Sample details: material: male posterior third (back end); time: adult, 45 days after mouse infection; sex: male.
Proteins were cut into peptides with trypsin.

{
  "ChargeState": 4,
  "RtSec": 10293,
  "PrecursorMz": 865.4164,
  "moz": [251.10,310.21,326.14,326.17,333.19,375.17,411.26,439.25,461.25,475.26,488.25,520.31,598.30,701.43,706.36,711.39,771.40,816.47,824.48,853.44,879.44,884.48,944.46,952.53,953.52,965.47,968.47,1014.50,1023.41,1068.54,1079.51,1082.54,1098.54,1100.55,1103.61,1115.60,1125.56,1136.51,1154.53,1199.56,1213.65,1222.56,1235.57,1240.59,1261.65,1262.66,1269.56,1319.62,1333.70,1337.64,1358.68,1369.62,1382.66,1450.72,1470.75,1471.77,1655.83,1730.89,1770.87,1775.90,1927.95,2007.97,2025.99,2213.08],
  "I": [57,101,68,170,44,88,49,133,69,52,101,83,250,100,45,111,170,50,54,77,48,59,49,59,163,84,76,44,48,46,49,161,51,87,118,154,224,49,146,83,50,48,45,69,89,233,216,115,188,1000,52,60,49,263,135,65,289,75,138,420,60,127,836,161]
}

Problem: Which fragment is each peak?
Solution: y3 at 333.19 | y4 at 461.25 | y5 at 598.30 | y6 at 711.39 | y7 at 824.48 | y8 at 952.53 | y9 at 1115.60 | y10 at 1262.66 | y11 at 1333.70 | y12 at 1470.75 | y14 at 1655.83 | y15 at 1770.87 | y18 at 2025.99 | y21++ at 1199.56 | y25++ at 1382.66 | y18-H2O at 2007.97 | y22-NH3++ at 1240.59 | b3-H2O at 326.14 | int PIV at 310.21

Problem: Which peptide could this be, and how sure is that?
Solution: EVDYSTGPIVWGEPGTN[Deamidated]GQHAFYQLIHQGTR, 95%

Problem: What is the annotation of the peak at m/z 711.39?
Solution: Ion y6 is the peak at m/z 711.39: the last 6 residues (IHQGTR), charge 1+.

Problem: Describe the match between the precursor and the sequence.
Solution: Error +1.1 ppm vs. calculated m/z 865.4155.